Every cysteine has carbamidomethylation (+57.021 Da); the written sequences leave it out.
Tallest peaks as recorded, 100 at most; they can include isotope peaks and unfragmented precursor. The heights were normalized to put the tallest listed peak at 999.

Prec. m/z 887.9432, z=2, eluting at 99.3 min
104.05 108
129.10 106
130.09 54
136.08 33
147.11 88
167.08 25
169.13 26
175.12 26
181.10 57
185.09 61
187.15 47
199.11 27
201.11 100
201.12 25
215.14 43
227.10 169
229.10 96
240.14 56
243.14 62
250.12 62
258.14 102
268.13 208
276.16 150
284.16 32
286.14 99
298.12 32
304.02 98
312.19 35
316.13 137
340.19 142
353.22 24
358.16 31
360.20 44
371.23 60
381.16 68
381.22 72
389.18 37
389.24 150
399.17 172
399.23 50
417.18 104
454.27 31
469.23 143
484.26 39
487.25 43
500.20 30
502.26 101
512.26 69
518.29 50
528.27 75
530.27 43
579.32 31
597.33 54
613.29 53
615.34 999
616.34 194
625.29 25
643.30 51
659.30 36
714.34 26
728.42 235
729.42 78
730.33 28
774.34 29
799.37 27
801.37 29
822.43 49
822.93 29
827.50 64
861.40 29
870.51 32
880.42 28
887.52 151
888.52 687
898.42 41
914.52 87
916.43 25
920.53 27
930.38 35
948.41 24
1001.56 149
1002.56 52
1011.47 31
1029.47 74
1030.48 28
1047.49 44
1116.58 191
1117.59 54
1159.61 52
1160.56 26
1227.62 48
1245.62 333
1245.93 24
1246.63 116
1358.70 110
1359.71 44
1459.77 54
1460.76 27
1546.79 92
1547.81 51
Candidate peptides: {"MPSTIEDSSVLPEIEK": "very high"}
Modifications: none; Molecular formula: C76H127N17O29S; Error: +0.7 ppm; Bonds covered: 15 of 15; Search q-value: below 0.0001; Measured neutral mass: 1773.872 Da
Annotation: 104.05: imm(M), 129.10: y1-H2O+, 130.09: y1-NH3+, 147.11: y1+, 167.08: internal-PS-H2O, 185.09: internal-PS, 187.15: internal-TI-CO, 199.11: internal-PE-CO, 201.11: a2+, 215.14: internal-TI, 227.10: internal-PE, 229.10: b2+, 243.14: internal-IE, 258.14: y2-H2O+, 268.13: internal-PST-H2O, 276.16: y2+, 286.14: internal-PST, 298.12: b3-H2O+, 316.13: b3+, 340.19: internal-LPE, 358.16: internal-IED, 371.23: y3-H2O+, 389.18: a4+, 389.24: y3+, 399.17: b4-H2O+, 399.23: internal-PSTI, 417.18: b4+, 469.23: internal-PEIE, 512.26: b5-H2O+, 518.29: y4+, 528.27: internal-PSTIE, 530.27: b5+, 597.33: y5-H2O+, 615.34: y5+, 616.34: y5+ M+1, 643.30: internal-PSTIED, 659.30: b6+, 728.42: y6+, 729.42: y6+ M+1, 774.34: b7+, 822.43: y15++, 822.93: y15++ M+1, 827.50: y7+, 914.52: y8+, 930.38: b9-H2O+, 948.41: b9+, 1001.56: y9+, 1002.56: y9+ M+1, 1029.47: b10-H2O+, 1047.49: b10+, 1116.58: y10+, 1160.56: b11+, 1227.62: y11-H2O+, 1245.62: y11+, 1246.63: y11+ M+1, 1358.70: y12+, 1359.71: y12+ M+1, 1459.77: y13+, 1460.76: y13+ M+1, 1546.79: y14+

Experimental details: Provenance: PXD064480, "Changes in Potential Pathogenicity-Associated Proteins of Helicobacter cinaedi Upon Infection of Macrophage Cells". Species sampled: Helicobacter cinaedi CCUG 18818 = ATCC BAA-847. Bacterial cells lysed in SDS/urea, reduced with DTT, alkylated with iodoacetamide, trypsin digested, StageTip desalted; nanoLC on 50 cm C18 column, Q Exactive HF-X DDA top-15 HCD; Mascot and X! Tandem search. The sample: strain: ATCC BAA-847. Enzyme: trypsin.